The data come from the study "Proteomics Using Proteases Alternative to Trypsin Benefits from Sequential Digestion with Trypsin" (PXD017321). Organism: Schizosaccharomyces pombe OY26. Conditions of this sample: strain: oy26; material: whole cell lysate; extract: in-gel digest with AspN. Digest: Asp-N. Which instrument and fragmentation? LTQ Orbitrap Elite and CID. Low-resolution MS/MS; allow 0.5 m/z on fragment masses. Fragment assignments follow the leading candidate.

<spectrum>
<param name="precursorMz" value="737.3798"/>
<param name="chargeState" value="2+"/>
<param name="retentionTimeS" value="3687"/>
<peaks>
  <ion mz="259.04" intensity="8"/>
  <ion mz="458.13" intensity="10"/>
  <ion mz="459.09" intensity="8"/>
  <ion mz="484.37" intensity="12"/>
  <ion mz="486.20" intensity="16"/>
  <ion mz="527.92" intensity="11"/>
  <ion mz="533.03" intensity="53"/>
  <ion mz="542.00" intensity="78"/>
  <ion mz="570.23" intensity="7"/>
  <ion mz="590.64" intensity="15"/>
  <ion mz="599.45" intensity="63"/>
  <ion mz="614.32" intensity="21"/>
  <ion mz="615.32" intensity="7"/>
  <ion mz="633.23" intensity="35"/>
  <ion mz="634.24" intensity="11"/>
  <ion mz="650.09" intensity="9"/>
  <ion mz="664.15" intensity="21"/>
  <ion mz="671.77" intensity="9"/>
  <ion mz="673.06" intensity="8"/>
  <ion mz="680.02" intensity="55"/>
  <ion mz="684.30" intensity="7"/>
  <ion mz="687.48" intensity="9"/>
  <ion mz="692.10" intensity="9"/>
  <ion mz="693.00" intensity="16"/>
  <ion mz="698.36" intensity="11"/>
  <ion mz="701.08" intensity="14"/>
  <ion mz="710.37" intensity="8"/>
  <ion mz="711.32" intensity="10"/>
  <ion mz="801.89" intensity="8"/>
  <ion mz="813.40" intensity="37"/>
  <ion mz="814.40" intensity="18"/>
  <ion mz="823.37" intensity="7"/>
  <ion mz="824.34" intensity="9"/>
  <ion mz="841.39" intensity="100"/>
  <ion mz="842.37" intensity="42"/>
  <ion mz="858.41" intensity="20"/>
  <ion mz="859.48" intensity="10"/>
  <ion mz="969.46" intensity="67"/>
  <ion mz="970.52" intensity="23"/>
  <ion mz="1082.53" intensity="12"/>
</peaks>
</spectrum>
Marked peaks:
ion	m/z
y5+	633.23
y11++	680.02
b4+	486.20
b5+	614.32
b7+	841.39
b8+	969.46
b9+	1082.53
b9++	542.00
b10++	599.45
y2-H2O+	259.04
b6-H2O+	710.37
b6-NH3+	711.32
b7-H2O+	823.37
b7-NH3+	824.34
a4+	458.13
y5+ 13C	634.24
b7+ 13C	842.37
b8+ 13C	970.52
Top hit: DRITQNIKIDEE, probability 0.99
Modified residues: none
Backbone bonds with an ion: 7 of 11
From protein: Glucose-6-phosphate 1-dehydrogenase (zwf1, O00091)
Taxon: Schizosaccharomyces pombe